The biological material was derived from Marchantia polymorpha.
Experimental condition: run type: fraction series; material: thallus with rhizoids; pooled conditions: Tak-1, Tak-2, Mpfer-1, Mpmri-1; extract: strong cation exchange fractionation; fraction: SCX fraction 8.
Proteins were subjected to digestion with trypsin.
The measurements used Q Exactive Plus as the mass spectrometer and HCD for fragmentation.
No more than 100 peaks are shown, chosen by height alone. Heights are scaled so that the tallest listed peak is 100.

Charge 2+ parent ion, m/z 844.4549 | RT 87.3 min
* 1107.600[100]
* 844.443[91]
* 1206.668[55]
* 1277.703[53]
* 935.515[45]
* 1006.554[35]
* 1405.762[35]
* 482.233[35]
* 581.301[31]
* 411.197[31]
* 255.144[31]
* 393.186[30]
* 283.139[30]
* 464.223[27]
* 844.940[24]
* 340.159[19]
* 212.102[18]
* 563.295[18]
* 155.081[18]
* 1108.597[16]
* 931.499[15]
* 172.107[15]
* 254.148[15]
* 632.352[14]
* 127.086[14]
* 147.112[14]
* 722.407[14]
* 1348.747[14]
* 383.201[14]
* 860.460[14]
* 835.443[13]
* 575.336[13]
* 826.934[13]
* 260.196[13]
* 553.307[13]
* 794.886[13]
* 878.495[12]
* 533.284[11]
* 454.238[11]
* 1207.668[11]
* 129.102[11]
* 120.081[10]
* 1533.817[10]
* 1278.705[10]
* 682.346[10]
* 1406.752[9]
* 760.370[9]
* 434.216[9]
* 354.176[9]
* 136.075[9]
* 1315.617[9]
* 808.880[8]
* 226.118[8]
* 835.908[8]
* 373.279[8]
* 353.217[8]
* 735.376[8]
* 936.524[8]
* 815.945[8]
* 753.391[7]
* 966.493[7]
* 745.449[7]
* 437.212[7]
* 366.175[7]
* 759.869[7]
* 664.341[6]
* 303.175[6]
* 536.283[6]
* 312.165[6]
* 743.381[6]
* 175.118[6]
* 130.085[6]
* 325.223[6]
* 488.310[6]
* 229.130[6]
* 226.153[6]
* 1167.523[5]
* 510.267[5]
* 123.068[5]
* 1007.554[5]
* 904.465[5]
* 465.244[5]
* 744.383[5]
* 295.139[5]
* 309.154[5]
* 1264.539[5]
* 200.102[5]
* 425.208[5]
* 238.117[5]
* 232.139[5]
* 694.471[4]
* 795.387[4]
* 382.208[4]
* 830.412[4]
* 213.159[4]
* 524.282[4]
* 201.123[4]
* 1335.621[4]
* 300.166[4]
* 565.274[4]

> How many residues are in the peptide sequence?
19 residues in total.

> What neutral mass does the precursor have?
1686.895 Da, the result of (m/z minus 1.00728) times 2.

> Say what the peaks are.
{"147.112": "y1 +K", "260.196": "y2 +L", "373.279": "y3 +I", "488.310": "y4 +D", "575.336": "y5 +S", "722.407": "y6 +F", "878.495": "y8 +GV", "935.515": "y9 +G", "1006.554": "y10 +A", "1107.600": "y11 +T", "1206.668": "y12 +V", "1277.703": "y13 +A", "1348.747": "y14 +A", "1405.762": "y15 +G", "1533.817": "y17 +GA", "815.945": "y18++ +P", "155.081": "b2 +GP", "212.102": "b3 +G", "283.139": "b4 +A", "340.159": "b5 +G", "411.197": "b6 +A", "482.233": "b7 +A", "581.301": "b8 +V", "682.346": "b9 +T", "753.391": "b10 +A", "966.493": "b13 +GGV", "1315.617": "b16 +FSD", "129.102": "y1-H2O", "130.085": "y1-NH3", "393.186": "b6-H2O", "464.223": "b7-H2O", "563.295": "b8-H2O", "664.341": "b9-H2O", "735.376": "b10-H2O", "127.086": "a2", "255.144": "a4", "312.165": "a5", "383.201": "a6", "454.238": "a7", "553.307": "a8", "835.443": "prec-H2O++", "200.102": "int. AGA", "201.123": "int. VT", "226.118": "int. PGA", "354.176": "int. PGAGA", "120.081": "immonium F", "936.524": "y9 iso1", "1007.554": "y10 iso1", "1108.597": "y11 iso1", "1207.668": "y12 iso1", "1278.705": "y13 iso1"}

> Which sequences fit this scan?
GPGAGAAVTAGGVFSDILK - 99%